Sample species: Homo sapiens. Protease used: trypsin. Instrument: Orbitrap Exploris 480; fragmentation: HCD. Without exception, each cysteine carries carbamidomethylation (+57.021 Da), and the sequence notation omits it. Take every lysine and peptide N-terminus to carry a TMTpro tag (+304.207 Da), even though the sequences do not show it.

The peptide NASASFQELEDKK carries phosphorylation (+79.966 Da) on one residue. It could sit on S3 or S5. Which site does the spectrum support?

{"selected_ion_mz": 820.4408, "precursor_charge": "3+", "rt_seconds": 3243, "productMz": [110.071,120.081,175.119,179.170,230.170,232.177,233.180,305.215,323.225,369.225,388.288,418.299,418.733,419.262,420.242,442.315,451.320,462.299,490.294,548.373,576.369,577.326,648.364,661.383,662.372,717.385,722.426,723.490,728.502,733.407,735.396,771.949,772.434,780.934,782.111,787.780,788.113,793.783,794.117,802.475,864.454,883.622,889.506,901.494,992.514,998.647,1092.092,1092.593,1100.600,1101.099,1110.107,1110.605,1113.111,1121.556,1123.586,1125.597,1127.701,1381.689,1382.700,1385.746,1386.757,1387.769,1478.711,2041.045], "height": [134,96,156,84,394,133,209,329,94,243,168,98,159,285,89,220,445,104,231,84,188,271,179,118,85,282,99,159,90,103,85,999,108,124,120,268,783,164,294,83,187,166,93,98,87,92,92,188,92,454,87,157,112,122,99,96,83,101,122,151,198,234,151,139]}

The modification resides on S5; written in full, NASAS(ph)FQELEDKK. Evidence: b3+ at 577.326 and b4+ at 648.364. Fits S5. Does not fit S3.

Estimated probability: 99%
Explained peaks: y1+ at 451.320; tag ion at 305.215; b5-H3PO4+ at 717.385; b3+ at 577.326; precursor-H3PO4+++ at 787.780; b2+ at 490.294; y2++ at 442.315; b6-H3PO4+ at 864.454; b4+ at 648.364; y2+ at 883.622; b11-H3PO4+ at 1478.711; y12+ at 2041.045; b8-H3PO4+ at 1121.556; a2+ at 462.299; imm F at 120.081; y3+ at 998.647; b7-H3PO4+ at 992.514; y4+ at 1127.701